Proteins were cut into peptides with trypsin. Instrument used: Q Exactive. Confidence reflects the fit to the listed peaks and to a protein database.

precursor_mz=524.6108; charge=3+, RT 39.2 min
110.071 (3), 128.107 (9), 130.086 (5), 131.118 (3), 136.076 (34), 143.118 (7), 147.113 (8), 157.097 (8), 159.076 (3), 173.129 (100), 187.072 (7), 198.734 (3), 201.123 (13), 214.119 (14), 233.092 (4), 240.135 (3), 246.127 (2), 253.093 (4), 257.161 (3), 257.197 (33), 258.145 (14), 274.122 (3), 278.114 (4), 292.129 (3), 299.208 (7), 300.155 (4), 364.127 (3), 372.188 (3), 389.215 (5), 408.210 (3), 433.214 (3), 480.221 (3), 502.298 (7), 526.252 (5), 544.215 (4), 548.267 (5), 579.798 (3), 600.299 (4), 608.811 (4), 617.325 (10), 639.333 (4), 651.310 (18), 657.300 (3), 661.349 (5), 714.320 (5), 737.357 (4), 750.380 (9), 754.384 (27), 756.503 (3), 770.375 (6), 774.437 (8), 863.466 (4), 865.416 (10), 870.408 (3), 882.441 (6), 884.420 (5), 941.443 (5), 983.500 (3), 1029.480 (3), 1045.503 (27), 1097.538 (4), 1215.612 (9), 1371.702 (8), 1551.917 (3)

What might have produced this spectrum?
SIGVGLYQHDLNQK (prob. 99%)

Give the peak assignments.
147.113 -> y1, 389.215 -> y3, 502.298 -> y4, 617.325 -> y5, 754.384 -> y6, 882.441 -> y7, 1045.503 -> y8, 579.798 -> y9 2+, 1215.612 -> y10, 1371.702 -> y12, 201.123 -> b2, 258.145 -> b3, 130.086 -> y1-NH3, 257.161 -> y2-H2O, 372.188 -> y3-NH3, 600.299 -> y5-NH3, 737.357 -> y6-NH3, 865.416 -> y7-NH3, 433.214 -> y7-NH3 2+, 240.135 -> b3-H2O, 173.129 -> a2, 157.097 -> int(GV), 214.119 -> int(GVG), 253.093 -> int(HD), 292.129 -> int(YQ), 480.221 -> int(HDLN), 544.215 -> int(YQHD), 110.071 -> imm H, 136.076 -> imm Y
Another precursor seems to contribute: YNMIDTYK, 2+, precursor 524.25. Ions: 278.114 -> b2, 526.252 -> y4, 639.333 -> y5, 770.375 -> y6, 884.420 -> y7